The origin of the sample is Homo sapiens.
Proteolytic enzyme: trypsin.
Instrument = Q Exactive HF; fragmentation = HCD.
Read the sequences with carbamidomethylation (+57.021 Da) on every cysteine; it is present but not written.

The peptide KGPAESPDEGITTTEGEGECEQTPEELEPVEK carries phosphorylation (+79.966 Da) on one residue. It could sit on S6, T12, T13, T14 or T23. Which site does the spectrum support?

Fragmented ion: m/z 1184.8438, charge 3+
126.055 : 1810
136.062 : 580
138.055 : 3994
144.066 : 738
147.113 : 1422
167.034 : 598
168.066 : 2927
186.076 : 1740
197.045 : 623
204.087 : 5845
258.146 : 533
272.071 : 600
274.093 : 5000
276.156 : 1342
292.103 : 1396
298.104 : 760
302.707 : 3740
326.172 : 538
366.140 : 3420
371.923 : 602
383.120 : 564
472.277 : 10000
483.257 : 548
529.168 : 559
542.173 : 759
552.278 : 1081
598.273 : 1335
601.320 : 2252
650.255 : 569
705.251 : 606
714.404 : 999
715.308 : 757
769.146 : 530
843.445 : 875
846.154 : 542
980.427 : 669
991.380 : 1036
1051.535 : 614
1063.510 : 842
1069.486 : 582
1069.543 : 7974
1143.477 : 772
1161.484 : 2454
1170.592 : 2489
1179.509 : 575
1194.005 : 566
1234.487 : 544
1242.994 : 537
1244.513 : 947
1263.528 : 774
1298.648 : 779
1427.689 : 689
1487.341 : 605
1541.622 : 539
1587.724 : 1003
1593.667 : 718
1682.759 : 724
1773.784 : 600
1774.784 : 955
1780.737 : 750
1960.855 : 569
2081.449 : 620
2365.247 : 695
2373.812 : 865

ion(s): b6 at 650.255, b9 at 991.380 and b11 at 1161.484 | fits: S6 | does not fit: T12. Take b6 at 650.255, b9 at 991.380 and b11 at 1161.484: this evidence fits S6 and not T13. Agreement with b6 at 650.255, b9 at 991.380 and b11 at 1161.484 is found for S6 but not for T14. S6 is the modified position, so the peptide reads KGPAES[Phospho]PDEGITTTEGEGECEQTPEELEPVEK.

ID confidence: 0.99
Assignments: 147.113 y1, 276.156 y2, 472.277 y4, 601.320 y5, 714.404 y6, 843.445 y7, 1069.543 y9, 1170.592 y10, 1298.648 y11, 1427.689 y12, 1587.724 y13, 1773.784 y15, 980.427 y17^2, 483.257 b5, 650.255 b6, 991.380 b9, 1161.484 b11, 1593.667 b15, 258.146 y2-H2O, 1051.535 y9-H2O, 552.278 b6-H3PO4, 1063.510 b11-H3PO4, 1143.477 b11-H2O, 1244.513 b12-H2O, 326.172 int(EPV), 598.273 int(PEELE), 1774.784 y15 M+1